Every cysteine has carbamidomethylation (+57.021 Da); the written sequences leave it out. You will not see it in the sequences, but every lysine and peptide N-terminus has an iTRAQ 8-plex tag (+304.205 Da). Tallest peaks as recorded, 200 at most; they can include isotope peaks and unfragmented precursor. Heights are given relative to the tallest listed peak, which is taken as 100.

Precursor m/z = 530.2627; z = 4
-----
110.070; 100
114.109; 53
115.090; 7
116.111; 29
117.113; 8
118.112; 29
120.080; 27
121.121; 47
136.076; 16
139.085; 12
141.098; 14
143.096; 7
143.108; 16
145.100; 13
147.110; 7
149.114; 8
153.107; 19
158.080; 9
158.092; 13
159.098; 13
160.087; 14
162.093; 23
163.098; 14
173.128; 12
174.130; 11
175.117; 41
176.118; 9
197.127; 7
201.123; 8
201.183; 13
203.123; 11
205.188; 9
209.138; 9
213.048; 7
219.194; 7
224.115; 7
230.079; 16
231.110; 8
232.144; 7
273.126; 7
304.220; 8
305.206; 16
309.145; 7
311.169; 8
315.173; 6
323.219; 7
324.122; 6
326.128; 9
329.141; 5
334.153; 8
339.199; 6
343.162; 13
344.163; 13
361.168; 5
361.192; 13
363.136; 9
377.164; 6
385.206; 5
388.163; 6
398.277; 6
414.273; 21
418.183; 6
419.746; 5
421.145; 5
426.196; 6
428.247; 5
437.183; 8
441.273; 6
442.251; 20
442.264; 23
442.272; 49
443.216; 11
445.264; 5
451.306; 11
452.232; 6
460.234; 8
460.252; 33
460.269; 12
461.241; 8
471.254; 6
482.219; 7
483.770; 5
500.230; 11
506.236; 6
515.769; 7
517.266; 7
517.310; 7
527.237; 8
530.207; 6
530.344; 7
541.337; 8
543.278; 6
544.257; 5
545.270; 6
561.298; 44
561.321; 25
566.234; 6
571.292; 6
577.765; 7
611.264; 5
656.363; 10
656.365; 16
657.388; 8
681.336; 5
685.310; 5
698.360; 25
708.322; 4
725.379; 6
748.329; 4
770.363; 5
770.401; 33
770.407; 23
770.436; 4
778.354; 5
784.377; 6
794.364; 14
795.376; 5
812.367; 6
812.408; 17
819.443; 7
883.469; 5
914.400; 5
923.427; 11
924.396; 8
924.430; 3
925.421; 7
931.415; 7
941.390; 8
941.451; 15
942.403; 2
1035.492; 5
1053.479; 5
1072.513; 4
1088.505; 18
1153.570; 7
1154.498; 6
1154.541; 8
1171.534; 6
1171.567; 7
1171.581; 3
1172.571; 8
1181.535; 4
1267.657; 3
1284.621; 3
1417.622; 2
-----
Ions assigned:
110.070: immonium H
114.109: reporter
116.111: reporter
117.113: reporter
118.112: reporter
121.121: reporter
158.092: y1-NH3
175.117: y1
176.118: y1 M+1
343.162: int DNI
414.273: a1
442.251: b5²⁺
442.272: b1
460.252: y4
515.769: b6²⁺
541.337: b2
543.278: y5-H2O
561.298: y5
656.365: b3
681.336: y6-NH3
698.360: y6
770.363: b10-H2O²⁺
770.407: b4
812.408: y7
923.427: y8-H2O
924.430: y8-H2O M+1
941.451: y8
1088.505: y9
Top hit: HVDNIM(ox)FENHTVADR
Confidence: almost certain, 99%
Modified residues: oxidation on M6 | Error: -2.4 ppm | Backbone bonds with an ion: 12 of 14 | Protein match: NPL4 homolog, ubiquitin recognition factor (NPLOC4, A0ABI7ZIV0) | Neutral mass: 2117.022 Da

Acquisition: The sample was taken from Felis catus. Sample conditions: time: 7 days post-infection. Digest: trypsin. Acquisition was done on TripleTOF 5600.